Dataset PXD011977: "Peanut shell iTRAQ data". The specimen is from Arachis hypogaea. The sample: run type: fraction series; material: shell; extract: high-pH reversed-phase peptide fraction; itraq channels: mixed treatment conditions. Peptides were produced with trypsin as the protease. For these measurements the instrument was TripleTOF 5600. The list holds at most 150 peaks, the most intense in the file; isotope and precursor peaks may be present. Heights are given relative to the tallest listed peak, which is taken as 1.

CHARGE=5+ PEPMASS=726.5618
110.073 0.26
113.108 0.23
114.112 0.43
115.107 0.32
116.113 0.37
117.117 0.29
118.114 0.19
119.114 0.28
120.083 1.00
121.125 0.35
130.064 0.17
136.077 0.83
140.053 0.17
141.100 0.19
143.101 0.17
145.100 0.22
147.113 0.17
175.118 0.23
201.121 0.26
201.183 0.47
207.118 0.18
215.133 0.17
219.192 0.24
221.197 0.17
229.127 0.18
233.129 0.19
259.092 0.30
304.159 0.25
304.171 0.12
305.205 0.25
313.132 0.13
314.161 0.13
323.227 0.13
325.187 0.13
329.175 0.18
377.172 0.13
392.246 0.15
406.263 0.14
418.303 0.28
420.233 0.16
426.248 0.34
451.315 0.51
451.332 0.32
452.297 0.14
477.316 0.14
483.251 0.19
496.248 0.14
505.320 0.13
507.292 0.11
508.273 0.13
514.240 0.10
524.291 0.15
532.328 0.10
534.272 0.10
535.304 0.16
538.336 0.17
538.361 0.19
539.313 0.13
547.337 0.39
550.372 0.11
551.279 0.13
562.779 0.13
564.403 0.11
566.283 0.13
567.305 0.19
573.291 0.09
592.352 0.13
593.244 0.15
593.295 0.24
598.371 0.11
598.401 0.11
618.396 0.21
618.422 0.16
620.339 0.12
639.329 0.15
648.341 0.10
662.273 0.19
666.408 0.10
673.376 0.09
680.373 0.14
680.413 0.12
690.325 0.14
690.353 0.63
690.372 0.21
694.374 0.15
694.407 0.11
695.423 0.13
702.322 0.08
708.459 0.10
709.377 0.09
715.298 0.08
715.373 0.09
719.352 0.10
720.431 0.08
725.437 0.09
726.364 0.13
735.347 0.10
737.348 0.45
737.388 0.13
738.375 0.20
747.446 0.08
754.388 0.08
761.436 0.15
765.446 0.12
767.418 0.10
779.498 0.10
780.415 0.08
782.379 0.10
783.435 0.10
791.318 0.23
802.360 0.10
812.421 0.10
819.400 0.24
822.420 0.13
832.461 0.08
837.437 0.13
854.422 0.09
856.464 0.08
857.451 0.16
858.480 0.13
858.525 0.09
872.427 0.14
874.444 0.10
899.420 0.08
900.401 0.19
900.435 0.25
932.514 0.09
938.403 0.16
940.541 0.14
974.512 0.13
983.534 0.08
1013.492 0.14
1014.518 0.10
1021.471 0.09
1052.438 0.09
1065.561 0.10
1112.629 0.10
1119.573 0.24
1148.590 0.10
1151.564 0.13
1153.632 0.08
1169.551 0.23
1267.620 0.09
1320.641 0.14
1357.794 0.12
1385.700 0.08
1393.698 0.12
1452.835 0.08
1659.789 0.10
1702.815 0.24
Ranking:
  (+304.21)-TESDYLSSVVQPLAPVQGGEFSTLEPPSFSR | 0.90
Chemical formula: C155[13C]7H250N39[15N]O54 | Monoisotopic mass: 3627.8251 Da | Matched intensity: 26% | Cleavages seen: 12 of 30 | Precursor neutral mass: 3627.773 Da
Peak annotations: {"175.118": "y1", "496.248": "y4", "593.295": "y5", "690.353": "y6", "819.400": "y7", "1267.620": "y11", "406.263": "b1", "535.304": "b2", "737.348": "b4", "900.435": "b5", "1013.492": "b6", "1385.700": "b10", "802.360": "y7-NH3", "508.273": "y9-H2O 2+", "690.325": "y12-NH3 2+", "719.352": "b4-H2O", "1169.551": "b8-H2O", "872.427": "a5", "325.187": "int(VQP)", "136.077": "imm. Y", "113.108": "reporter", "114.112": "reporter", "115.107": "reporter", "116.113": "reporter", "117.117": "reporter", "118.114": "reporter", "119.114": "reporter"}